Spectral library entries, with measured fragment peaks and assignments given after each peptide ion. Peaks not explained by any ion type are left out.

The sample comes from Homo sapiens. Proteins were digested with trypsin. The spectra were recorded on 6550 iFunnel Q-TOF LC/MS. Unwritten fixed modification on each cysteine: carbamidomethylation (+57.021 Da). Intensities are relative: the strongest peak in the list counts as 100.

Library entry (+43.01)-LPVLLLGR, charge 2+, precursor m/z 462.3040
310.213 7 internal PVL
345.221 4 y3+
353.222 24 b3+
384.258 100 y7++
423.295 14 internal PVLL
458.306 24 y4+
466.303 8 b4+
571.391 33 y5+
579.388 5 b5+
670.463 6 y6+
767.507 12 y7+
Estimated confidence: probable, 90%

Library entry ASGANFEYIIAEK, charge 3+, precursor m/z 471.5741
102.054 29 immonium E
120.079 21 immonium F
136.076 100 immonium Y
147.113 44 y1+
159.075 19 b2+
185.127 15 internal IA
198.085 17 b3-H2O+
227.177 15 internal II
243.109 18 internal GAN
262.118 7 internal NF
276.155 41 y2+
287.136 15 b4+
329.176 13 y3-H2O+
347.191 21 y3+
368.715 24 y6++
401.177 29 b5+
460.274 93 y4+
465.900 24 parent-NH3+++
520.249 11 a6+
530.228 6 b6-H2O+
548.243 35 b6+
573.358 41 y5+
659.276 12 b7-H2O+
660.265 20 b7-NH3+
736.424 44 y6+
822.332 22 b8-H2O+
840.340 12 b8+
865.467 12 y7+
936.403 8 b9-NH3+
Estimated confidence: secure, 99%